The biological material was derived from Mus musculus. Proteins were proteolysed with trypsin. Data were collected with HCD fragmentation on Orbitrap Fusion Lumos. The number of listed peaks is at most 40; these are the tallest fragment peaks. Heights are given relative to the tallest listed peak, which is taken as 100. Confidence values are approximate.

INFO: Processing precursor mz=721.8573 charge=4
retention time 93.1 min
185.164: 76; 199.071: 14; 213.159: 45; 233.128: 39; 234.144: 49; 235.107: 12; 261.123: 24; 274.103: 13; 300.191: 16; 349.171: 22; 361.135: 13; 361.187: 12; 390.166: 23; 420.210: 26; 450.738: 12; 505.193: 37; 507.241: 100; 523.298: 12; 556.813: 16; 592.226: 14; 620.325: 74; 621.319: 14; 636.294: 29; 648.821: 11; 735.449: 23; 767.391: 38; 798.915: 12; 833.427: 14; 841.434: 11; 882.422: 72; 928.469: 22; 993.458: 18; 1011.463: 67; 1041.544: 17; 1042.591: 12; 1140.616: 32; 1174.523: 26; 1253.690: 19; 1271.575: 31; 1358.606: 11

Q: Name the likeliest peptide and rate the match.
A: VLSPLRS(+79.97)PPLLGSESPYEDFLSADSK (0.95); or VLS(+79.97)PLRSPPLLGSESPYEDFLSADSK (0.05)
Same sequence; the site is what is uncertain.

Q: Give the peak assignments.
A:
185.164 → a2
213.159 → b2
233.128 → int. PY-CO
234.144 → y2
261.123 → int. PY
274.103 → int. GSE
300.191 → b3
349.171 → y3
361.135 → int. GSES
390.166 → int. PYE
420.210 → y4
505.193 → int. PYED
507.241 → y5
620.325 → y6
636.294 → y11^2
735.449 → b7-H3PO4
767.391 → y7
833.427 → b7
882.422 → y8
928.469 → b17-H2O^2
993.458 → y9-H2O
1011.463 → y9
1140.616 → b10
1174.523 → y10
1253.690 → b11
1271.575 → y11
1358.606 → y12